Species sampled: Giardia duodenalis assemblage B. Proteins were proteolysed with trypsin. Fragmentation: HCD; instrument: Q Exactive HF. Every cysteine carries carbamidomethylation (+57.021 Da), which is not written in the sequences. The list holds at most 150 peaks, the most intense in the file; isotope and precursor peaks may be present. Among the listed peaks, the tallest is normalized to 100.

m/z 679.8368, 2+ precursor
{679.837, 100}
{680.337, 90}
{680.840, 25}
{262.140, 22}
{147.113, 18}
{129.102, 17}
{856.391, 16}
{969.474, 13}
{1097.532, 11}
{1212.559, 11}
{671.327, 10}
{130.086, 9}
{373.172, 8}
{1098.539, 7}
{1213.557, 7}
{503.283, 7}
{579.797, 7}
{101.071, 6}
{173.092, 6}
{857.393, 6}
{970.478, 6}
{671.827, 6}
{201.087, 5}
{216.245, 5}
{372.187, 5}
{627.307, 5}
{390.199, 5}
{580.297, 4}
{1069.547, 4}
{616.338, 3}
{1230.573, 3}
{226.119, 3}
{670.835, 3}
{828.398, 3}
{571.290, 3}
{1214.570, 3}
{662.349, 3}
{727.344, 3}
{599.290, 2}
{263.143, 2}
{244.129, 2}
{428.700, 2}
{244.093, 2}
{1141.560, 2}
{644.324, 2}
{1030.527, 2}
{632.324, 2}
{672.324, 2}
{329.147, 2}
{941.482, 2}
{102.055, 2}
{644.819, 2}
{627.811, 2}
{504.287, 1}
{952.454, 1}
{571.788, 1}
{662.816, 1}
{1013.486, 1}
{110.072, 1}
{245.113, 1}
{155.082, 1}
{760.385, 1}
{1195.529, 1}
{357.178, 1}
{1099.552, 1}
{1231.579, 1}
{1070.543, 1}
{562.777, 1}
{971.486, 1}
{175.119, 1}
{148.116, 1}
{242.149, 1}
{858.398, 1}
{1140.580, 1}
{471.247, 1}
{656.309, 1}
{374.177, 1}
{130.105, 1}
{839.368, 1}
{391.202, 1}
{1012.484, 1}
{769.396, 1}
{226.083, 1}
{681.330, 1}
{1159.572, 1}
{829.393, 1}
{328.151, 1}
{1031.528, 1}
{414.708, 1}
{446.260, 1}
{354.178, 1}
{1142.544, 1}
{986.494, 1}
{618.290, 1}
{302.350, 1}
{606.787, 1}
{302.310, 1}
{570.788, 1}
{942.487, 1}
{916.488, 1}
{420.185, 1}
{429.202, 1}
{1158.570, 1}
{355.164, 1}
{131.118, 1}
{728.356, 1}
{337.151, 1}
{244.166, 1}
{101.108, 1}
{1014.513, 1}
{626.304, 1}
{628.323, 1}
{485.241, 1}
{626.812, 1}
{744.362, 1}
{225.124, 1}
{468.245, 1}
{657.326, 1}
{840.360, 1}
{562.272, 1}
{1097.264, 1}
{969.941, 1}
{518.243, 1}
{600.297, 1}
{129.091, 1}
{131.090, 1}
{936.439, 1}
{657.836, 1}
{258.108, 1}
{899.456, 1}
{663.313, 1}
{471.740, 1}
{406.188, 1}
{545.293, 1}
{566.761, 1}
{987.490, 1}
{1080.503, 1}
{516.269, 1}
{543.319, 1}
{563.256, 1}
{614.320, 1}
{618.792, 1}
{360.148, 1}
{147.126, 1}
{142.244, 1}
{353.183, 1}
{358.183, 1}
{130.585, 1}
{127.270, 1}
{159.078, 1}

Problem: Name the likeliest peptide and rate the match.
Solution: {"AEQNRQELQDK": "99%"}

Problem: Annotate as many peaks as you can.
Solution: precursor²⁺ at 679.84; precursor²⁺ 13C at 680.34; precursor²⁺ 13C2 at 680.84; y2 at 262.14; y1 at 147.11; y1-H2O at 129.10; b7 at 856.39; b8 at 969.47; b9 at 1097.53; b10 at 1212.56; precursor-NH3²⁺ at 671.33; y1-NH3 at 130.09; y3-NH3 at 373.17; b9 13C at 1098.54; b10 13C at 1213.56; y4 at 503.28; y9²⁺ at 579.80; Q immonium at 101.07; a2 at 173.09; b7 13C at 857.39; b8 13C at 970.48; precursor-NH3²⁺ 13C at 671.83; b2 at 201.09; y3-H2O at 372.19; y3 at 390.20; y9²⁺ 13C at 580.30; precursor-H2O²⁺ at 670.84; a7 at 828.40; y9-NH3²⁺ at 571.29; b10 13C2 at 1214.57; b6 at 727.34; b5 at 599.29; y2 13C at 263.14; y2-H2O at 244.13; b7²⁺ at 428.70; int(QD) at 244.09; y9-NH3 at 1141.56; y10²⁺ at 644.32; y8 at 1030.53; y5 at 632.32; precursor-NH3²⁺ 13C2 at 672.32; b3 at 329.15; a8 at 941.48; E immonium at 102.06; y10²⁺ 13C at 644.82; y4 13C at 504.29; b8-NH3 at 952.45; y9-NH3²⁺ 13C at 571.79; y2-NH3 at 245.11; y6 at 760.39; b10-NH3 at 1195.53; int(LQD) at 357.18; b9 13C2 at 1099.55; b8 13C2 at 971.49; y1 13C at 148.12; int(LQ) at 242.15; b7 13C2 at 858.40; y9-H2O at 1140.58; y3-NH3 13C at 374.18; y1-H2O 13C at 130.11; b7-NH3 at 839.37; y3 13C at 391.20; y8 13C at 1031.53; b10²⁺ at 606.79; y9-H2O²⁺ at 570.79; a8 13C at 942.49; y7 at 916.49; b7-NH3²⁺ at 420.19; b7²⁺ 13C at 429.20; K immonium at 101.11; b8²⁺ at 485.24; b5 13C at 600.30; y1-NH3 13C at 131.09; int(EQ) at 258.11; y7-NH3 at 899.46; b9-NH3 at 1080.50; y5-H2O at 614.32; int(LQD) 13C at 358.18